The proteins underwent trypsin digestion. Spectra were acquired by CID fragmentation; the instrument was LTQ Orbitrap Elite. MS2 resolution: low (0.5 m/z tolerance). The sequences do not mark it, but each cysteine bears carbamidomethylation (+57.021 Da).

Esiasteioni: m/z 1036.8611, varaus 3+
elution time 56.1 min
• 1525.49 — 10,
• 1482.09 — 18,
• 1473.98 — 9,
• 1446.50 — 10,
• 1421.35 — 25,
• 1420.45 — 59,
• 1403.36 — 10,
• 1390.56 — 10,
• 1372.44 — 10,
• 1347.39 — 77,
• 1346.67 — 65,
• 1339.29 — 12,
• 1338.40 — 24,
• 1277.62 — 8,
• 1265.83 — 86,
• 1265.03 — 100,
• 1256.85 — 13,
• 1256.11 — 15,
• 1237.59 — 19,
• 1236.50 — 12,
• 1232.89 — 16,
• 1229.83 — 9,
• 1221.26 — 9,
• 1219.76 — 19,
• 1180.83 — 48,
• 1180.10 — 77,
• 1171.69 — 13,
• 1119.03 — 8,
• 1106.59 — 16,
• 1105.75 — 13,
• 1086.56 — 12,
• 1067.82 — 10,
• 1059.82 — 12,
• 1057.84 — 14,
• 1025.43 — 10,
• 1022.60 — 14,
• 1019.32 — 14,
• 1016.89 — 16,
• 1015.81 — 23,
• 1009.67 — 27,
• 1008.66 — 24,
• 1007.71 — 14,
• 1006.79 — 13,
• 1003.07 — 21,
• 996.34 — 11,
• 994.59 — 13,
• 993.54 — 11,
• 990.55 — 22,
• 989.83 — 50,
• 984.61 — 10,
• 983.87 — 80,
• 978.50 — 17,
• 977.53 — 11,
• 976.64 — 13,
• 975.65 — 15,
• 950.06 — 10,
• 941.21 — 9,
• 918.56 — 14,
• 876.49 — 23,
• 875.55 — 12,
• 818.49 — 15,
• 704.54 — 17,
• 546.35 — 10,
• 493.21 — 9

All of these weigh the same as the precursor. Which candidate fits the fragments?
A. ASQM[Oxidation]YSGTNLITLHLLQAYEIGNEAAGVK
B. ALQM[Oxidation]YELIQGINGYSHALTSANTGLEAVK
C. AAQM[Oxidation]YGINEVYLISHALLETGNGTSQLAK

Select C (AAQM[Oxidation]YGINEVYLISHALLETGNGTSQLAK). b and y ions with a match: 5 for A, 6 for B and 16 for C.

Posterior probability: 99%
Peak identities:
546.35	y5
704.54	y7
818.49	y8
875.55	y9
989.83	y27 3+
993.54	b18-H2O 2+
1008.66	y19 2+
1180.10	y22 2+
1236.50	y23 2+
1265.03	y24 2+
1346.67	y25 2+
1446.50	b27 2+
1482.09	b28 2+